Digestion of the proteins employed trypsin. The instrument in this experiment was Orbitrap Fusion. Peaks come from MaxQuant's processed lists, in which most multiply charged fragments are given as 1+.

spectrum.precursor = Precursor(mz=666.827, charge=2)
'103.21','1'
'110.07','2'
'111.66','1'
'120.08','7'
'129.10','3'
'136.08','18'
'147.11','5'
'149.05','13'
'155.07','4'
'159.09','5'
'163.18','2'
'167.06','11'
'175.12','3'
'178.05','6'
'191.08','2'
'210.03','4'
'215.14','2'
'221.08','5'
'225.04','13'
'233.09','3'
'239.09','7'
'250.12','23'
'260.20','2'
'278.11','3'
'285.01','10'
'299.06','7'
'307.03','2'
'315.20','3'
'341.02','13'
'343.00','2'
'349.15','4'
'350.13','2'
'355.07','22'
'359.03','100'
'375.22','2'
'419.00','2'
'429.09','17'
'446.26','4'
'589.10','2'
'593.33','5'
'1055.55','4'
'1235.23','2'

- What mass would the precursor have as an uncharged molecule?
  Multiplying (m/z − 1.00728) by 2 gives a neutral mass of 1331.639 Da.

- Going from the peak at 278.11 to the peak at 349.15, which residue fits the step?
  gap=71.04; residue=alanine (A); residue mass=71.04

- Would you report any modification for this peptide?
  No.

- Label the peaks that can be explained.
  {"147.11": "y(1)+", "260.20": "y(2)+", "375.22": "y(3)+", "446.26": "y(4)+", "593.33": "y(5)+", "1055.55": "y(9)+", "278.11": "b(2)+", "349.15": "b(3)+", "129.10": "y(1)-H2O+", "250.12": "a(2)+", "350.13": "int(YAD)", "120.08": "immonium F", "136.08": "immonium Y"}

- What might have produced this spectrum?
  NYADYLFADLK (very strong)